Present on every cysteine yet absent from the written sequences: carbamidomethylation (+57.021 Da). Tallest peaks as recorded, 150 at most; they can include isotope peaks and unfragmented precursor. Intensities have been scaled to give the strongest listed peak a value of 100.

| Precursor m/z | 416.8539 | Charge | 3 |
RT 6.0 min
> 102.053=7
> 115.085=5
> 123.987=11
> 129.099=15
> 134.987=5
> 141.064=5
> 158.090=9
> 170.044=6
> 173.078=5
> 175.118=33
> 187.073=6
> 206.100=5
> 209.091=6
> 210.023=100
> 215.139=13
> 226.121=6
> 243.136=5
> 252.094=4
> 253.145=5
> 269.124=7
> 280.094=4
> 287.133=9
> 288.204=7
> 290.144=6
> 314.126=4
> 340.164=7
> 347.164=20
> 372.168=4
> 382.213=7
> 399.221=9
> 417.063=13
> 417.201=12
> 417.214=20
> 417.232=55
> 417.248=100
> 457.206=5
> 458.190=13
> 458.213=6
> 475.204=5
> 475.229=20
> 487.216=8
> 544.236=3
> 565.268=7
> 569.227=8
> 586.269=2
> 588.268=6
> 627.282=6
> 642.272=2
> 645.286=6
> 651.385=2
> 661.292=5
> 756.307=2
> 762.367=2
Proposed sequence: GDKGETGEQGDR, probability 99%
PTMs: none | Elemental formula: C47H77N17O23 | Monoisotopic mass: 1247.5378 Da | Bond coverage: 7 of 11 | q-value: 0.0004 | Protein: Collagen alpha-1(I) chain (Col1a1, P11087) | Residues: 1083-1094 | Taxon: Mus musculus | Observed mass: 1247.540 Da | Order taken from the database: G1-E5
Assignments: [(158.090, "y1-17"), (175.118, "y1"), (290.144, "y2"), (340.164, "b4-18"), (347.164, "y3"), (457.206, "y4-18"), (475.229, "y4"), (487.216, "b5"), (586.269, "y5-18"), (588.268, "b6"), (627.282, "b7-18"), (645.286, "b7"), (661.292, "y6"), (756.307, "b8-18")]

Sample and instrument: The sample under study is from Mus musculus. Recorded for this sample: strain: C57BL/6J; material: periodontal ligament, mesial side (compression); treatment: orthodontic tooth movement (Ni-Ti coil spring, 25 gf); time: 14 days. Proteolysis was carried out with trypsin. The instrument used was TripleTOF 5600.